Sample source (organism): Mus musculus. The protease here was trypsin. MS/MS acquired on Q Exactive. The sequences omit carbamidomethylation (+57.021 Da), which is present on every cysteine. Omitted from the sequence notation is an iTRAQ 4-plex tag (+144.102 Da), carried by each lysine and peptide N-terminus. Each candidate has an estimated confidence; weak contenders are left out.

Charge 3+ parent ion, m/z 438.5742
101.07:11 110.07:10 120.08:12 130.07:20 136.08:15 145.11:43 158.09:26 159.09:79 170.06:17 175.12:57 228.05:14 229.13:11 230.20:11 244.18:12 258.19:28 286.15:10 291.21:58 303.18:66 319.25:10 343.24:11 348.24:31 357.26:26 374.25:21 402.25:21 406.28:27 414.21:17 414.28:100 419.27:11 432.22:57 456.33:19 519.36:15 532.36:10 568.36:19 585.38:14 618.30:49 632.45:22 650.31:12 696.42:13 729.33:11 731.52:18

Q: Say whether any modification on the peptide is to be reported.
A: No modifications to list.

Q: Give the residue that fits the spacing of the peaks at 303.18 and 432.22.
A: The spacing comes out at 129.04. That corresponds to glutamate (E), residue mass 129.04.

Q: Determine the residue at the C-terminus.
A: Residue: arginine (R).

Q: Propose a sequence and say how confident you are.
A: LVGPGQWEGAR
Match probability: 99%
Not ruled out: none

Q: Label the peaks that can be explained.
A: [(414.28, "b3"), (159.09, "immonium W"), (303.18, "y3"), (432.22, "y4"), (175.12, "y1"), (618.30, "y5"), (145.11, "tag ion"), (258.19, "b1"), (158.09, "y1-NH3"), (357.26, "b2"), (568.36, "b5"), (414.21, "y4-H2O"), (696.42, "b6"), (230.20, "a1"), (729.33, "y6-NH3"), (101.07, "immonium Q"), (229.13, "y2-NH3"), (286.15, "y3-NH3")]